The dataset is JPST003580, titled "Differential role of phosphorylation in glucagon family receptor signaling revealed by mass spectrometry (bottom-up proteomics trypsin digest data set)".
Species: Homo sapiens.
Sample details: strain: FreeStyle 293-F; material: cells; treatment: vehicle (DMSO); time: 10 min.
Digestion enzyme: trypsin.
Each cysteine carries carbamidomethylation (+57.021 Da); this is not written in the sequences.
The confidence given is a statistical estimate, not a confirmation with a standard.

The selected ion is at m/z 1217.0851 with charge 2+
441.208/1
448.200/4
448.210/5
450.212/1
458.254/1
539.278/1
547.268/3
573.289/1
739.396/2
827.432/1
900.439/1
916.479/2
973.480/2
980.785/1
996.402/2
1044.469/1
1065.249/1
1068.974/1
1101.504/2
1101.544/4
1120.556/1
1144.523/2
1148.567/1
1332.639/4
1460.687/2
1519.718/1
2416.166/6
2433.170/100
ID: LALSSVDASEQTEWQQLVDDAK (0.60)
Measured neutral mass: 2432.156 Da
Peak annotations: y4 at 448.20, y5 at 547.27, b8-H2O at 739.40, y8 at 916.48, b10 at 973.48, b11 at 1101.54, y11 at 1332.64, y12 at 1460.69, precursor at 2433.17